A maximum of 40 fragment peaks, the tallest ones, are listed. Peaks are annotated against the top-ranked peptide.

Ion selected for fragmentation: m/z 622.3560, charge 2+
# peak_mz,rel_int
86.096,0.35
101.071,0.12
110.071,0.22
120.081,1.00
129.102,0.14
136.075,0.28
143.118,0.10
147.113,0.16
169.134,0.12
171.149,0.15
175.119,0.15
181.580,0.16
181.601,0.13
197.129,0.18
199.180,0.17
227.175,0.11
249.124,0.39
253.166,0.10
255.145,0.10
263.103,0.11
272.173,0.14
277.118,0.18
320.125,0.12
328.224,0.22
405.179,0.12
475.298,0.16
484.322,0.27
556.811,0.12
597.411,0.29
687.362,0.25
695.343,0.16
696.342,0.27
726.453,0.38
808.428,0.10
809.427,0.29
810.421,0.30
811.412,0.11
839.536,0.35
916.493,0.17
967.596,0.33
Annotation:
328.224 → y(3) +PVL
484.322 → y(4) +R
597.411 → y(5) +L
726.453 → y(6) +E
839.536 → y(7) +L
967.596 → y(8) +Q
277.118 → b(2) +FE
405.179 → b(3) +Q
916.493 → b(7)
556.811 → b(9)++ +PV
475.298 → y(8)-H2O++
249.124 → a(2)
169.134 → int PV-CO
197.129 → int PV
86.096 → immonium L/I
101.071 → immonium Q
120.081 → immonium F
Possible sequences:
1) FEQLELRPVL - 99%
Chemical formula: C58H94N14O16
Error: +0.2 ppm
Share of listed intensity explained: 56%
Cleavages seen: 7 of 9
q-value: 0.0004
Neutral mass: 1242.697 Da
Peptide ends: one end was not made by the enzyme
Order not shown by the fragments: F1-E2, P8-V9

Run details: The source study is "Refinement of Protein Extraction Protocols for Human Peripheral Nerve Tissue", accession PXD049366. The sample was obtained from Homo sapiens. Recorded for this sample: material: sural nerve tissue, fresh frozen; extract: RIPA buffer then 8 M urea, Bullet Blender; dose: 10000 µg tissue. Protein digestion was performed with trypsin. The peptide ions were fragmented by HCD; the mass spectrometer was Orbitrap Eclipse.